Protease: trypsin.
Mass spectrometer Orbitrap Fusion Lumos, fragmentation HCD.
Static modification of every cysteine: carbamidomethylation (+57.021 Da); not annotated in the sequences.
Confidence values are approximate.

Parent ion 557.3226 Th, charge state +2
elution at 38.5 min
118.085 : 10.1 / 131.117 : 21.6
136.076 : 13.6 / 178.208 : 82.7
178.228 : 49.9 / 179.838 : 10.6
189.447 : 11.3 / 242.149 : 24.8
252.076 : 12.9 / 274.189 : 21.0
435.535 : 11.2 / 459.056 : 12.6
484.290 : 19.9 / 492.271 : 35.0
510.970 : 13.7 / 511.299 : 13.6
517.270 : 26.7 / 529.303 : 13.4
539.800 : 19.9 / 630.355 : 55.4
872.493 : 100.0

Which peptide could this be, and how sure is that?
LQK(+114.04)LNEVR - confident, 99%

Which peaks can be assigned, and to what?
- 274.189: y2+
- 517.270: y4+
- 630.355: y5+
- 872.493: y6+
- 242.149: b2+
- 484.290: b3+
- 492.271: y7-NH3++

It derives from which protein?
Pericentriolar material 1 protein (PCM1, Q15154), residues 490 to 497.